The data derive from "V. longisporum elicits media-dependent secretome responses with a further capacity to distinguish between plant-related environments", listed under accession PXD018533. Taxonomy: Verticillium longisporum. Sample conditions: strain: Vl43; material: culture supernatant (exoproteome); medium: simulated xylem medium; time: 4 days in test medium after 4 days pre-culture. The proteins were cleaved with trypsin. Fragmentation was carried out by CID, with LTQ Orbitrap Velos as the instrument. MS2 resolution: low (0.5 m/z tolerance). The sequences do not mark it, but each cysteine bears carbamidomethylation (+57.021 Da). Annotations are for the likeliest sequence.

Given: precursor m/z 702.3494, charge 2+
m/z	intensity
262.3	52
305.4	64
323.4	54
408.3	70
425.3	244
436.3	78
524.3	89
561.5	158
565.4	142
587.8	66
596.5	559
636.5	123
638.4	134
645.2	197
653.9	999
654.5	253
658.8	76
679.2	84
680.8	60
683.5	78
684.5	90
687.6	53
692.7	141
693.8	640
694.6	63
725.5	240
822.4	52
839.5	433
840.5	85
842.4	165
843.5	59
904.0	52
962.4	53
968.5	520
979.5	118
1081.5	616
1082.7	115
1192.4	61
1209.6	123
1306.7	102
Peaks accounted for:
y2 262.3
y3 425.3
y4 524.3
y5 638.4
y6 725.5
y7 839.5
y8 968.5
y9 1081.5
y10 1209.6
y11 1306.7
y11^2 653.9
b3 323.4
b4 436.3
b5 565.4
b6 679.2
b9 979.5
y7-NH3 822.4
y10-H2O^2 596.5
b3-H2O 305.4
b9-NH3 962.4
precursor-H2O^2 693.8
y7 M+1 840.5
y9 M+1 1082.7
Potential peptides:
- PPQLENSNVYSR - very strong, 99%
Modifications: none
Precursor mass error: +0.1 ppm
Matched intensity: 76%